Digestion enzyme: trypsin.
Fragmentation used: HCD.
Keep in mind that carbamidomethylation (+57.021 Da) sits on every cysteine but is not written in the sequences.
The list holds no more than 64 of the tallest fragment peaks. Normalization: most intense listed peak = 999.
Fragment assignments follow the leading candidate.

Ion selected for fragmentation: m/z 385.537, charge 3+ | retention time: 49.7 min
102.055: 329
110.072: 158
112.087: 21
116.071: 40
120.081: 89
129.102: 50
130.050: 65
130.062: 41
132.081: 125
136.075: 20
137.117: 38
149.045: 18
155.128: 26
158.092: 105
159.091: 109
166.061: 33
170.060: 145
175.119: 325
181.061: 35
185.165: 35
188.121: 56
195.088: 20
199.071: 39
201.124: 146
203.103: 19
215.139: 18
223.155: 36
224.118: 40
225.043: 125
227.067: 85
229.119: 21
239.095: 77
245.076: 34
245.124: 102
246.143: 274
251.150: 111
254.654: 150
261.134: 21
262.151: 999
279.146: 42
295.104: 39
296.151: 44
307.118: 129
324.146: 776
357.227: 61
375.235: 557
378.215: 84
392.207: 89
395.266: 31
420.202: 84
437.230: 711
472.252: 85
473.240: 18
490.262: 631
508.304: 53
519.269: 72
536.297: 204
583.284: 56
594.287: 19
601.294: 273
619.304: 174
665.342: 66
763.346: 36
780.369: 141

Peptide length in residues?
The peptide has 9 residues.

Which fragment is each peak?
{"y1 +R": 175.12, "y2 +S": 262.15, "y3 +L": 375.24, "y3^2": 188.12, "y4 +D": 490.26, "y5 +E": 619.30, "b2 +WH": 324.15, "b3 +L": 437.23, "b4 +V": 536.30, "b5 +E": 665.34, "b6 +D": 780.37, "y1-NH3": 158.09, "y2-NH3": 245.12, "y3-H2O": 357.23, "y4-H2O": 472.25, "y4-NH3": 473.24, "y5-H2O": 601.29, "a2": 296.15, "a4": 508.30, "internal LS": 201.12, "internal HL-CO": 223.16, "internal ED-H2O": 227.07, "internal VE": 229.12, "internal ED": 245.08, "internal HL": 251.15, "immonium E": 102.06, "immonium H": 110.07, "immonium R-NH3": 112.09, "immonium W": 159.09}

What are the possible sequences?
WHLVEDLSR
Match confidence: confident

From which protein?
Transmembrane channel-like protein 8 (TMC8, Q8IU68), residues 640 to 648.

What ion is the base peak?
Ion y2 is the peak at m/z 262.151: the last 2 residues (SR), charge 1+.

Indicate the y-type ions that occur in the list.
y1, y2, y3, y4 and y5.